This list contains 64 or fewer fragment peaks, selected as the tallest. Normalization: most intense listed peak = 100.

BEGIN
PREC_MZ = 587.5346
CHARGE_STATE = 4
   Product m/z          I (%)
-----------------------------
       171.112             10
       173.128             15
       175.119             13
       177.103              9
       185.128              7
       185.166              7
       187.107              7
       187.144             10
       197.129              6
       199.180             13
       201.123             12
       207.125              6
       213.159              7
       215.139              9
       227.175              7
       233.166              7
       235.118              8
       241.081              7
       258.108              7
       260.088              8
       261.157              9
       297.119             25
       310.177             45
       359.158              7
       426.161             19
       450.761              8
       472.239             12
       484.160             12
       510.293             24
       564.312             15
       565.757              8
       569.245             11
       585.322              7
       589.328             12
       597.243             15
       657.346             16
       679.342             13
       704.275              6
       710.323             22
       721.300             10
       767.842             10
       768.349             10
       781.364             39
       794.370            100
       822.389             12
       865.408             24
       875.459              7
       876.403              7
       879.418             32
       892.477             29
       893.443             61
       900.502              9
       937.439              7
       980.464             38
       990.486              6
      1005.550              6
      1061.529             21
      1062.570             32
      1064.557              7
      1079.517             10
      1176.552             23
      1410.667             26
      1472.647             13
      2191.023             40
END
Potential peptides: {"GVDAC[Carbamidomethyl]HLLAPHN[Deamidated]ADFAFSLYK": 0.90}
Modifications: carbamidomethylation on C5 and deamidation on N12
Monoisotopic mass: 2346.1103 Da
Precursor mass error: -0.4 ppm
Share of listed intensity explained: 22%
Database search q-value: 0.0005
Stretches of unproven order: G1-V2, D3-A9, P10-H11, F15-F17, S18-L19, Y20-K21
Fragment annotation: 310.177 = y2, 484.160 = int DAC[Carbamidomethyl]H, 510.293 = y4, 875.459 = y7, 937.439 = b9, 990.486 = y8, 1061.529 = y9, 1176.552 = y10, 1410.667 = y12, 1472.647 = b14, 2191.023 = y19

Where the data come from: The sample is from Danio rerio. Experimental condition: material: regenerating mandible tissue. Digest: trypsin. MS instrument: Q Exactive HF. Where isotope peaks gave a fragment's charge, it was converted to its singly charged m/z.